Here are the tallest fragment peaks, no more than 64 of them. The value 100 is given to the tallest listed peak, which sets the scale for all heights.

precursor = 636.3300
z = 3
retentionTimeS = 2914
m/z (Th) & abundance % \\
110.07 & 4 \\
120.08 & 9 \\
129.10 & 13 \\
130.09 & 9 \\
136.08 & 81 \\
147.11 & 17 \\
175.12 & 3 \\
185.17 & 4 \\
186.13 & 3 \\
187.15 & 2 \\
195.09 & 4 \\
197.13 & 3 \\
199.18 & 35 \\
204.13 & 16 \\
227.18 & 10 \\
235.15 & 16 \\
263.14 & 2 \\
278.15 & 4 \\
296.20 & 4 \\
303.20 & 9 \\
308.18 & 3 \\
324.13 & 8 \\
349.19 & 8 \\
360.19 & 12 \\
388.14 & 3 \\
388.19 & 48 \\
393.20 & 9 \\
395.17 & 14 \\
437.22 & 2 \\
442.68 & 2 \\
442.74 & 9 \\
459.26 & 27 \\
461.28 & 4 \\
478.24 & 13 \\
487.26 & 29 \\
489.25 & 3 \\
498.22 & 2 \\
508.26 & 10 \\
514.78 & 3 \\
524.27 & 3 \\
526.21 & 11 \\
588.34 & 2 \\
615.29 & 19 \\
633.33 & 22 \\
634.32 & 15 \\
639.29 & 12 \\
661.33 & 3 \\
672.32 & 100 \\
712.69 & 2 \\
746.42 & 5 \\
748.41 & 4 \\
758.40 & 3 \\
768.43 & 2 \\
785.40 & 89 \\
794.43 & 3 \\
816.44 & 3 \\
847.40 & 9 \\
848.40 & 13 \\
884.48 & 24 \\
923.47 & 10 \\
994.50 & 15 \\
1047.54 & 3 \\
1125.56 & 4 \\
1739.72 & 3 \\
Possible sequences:
  (+42.01)-GLYSRQLYVLGHEAMK | 90%
Formula: C86H135N23O24S
Calculated mass: 1905.9771 Da
Precursor mass error: -4.7 ppm
Bonds covered: 9 of 15
Protein match: Ubiquitin-like modifier-activating enzyme 1 (UBA1, P22314)
Position in protein: 53-68
Measured neutral mass: 1905.968 Da
Ion assignments: y1 at 147.11, y2 at 278.15, y3 at 349.19, y4 at 478.24, y5 at 615.29, y6 at 672.32, y7 at 785.40, y7²⁺ at 393.20, y8 at 884.48, y8²⁺ at 442.74, y9 at 1047.54, y9²⁺ at 524.27, y1-H2O at 129.10, y1-NH3 at 130.09, internal GH at 195.09, internal YV-CO at 235.15, internal YV at 263.14, internal LGH at 308.18, internal GHE at 324.13, internal GHEA at 395.17, internal LGHE at 437.22, imm H at 110.07, imm Y at 136.08

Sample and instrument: This sample is of Homo sapiens origin. Tandem mass spectra were obtained by HCD.